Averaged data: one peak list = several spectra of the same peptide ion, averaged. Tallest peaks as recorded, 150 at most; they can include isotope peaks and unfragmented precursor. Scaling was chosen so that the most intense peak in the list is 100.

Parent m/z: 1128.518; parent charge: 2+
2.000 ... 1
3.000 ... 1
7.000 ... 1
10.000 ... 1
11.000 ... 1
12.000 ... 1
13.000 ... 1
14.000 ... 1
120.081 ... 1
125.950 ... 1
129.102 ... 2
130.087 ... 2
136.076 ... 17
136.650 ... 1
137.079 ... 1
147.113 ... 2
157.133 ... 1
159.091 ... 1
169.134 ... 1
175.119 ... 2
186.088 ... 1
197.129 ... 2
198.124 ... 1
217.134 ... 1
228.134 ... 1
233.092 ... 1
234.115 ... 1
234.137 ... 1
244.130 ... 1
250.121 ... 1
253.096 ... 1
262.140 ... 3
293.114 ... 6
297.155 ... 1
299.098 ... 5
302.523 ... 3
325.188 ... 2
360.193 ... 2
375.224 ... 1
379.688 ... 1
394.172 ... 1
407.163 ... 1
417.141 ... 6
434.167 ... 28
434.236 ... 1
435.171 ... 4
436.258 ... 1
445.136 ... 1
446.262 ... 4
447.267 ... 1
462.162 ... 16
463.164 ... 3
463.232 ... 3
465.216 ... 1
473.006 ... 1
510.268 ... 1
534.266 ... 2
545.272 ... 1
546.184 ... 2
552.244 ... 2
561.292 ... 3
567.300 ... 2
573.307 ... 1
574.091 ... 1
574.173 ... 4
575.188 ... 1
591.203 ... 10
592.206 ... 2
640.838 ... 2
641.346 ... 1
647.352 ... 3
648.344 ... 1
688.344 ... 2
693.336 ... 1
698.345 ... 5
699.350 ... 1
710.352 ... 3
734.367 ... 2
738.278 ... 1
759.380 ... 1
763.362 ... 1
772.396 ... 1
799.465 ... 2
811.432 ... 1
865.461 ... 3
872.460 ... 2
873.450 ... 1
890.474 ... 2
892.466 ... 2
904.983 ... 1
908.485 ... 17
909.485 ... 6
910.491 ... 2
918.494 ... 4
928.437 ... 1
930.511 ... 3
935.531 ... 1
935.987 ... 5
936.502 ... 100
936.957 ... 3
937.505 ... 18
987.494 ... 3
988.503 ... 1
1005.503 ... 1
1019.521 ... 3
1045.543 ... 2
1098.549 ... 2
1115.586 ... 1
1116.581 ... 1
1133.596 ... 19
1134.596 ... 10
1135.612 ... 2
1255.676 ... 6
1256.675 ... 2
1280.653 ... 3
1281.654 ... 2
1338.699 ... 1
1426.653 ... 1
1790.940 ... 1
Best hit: M(+15.99)TYTGNYEFPQPLHDALDK
Match probability: 0.99
Mods: oxidation on M1; Calculated monoisotopic mass: 2255.0205 Da
Fragment matches: 147.113 y(1), 262.140 y(2), 375.224 y(3), 446.262 y(4), 561.292 y(5), 698.345 y(6), 811.432 y(7), 908.485 y(8), 1133.596 y(10), 567.300 y(10)^2, 1280.653 y(11), 640.838 y(11)^2, 129.102 y(1)-H2O, 130.087 y(1)-NH3, 244.130 y(2)-H2O, 890.474 y(8)-H2O, 1019.521 y(9)-NH3, 510.268 y(9)-NH3^2, 1115.586 y(10)-H2O, 1116.581 y(10)-NH3, 407.163 int(NYE), 436.258 int(PQPL), 463.232 int(PLHD), 534.266 int(PLHDA), 573.307 int(PQPLH), 647.352 int(PLHDAL), 688.344 int(PQPLHD), 120.081 imm F, 136.076 imm Y, 137.079 imm Y iso1, 447.267 y(4) iso1, 641.346 y(11)^2 iso1, 648.344 int(PLHDAL) iso1, 699.350 y(6) iso1, 909.485 y(8) iso1, 910.491 y(8) iso2, 1134.596 y(10) iso1, 1135.612 y(10) iso2, 1281.654 y(11) iso1

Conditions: The sample was taken from Escherichia coli. Ions fragmented via HCD.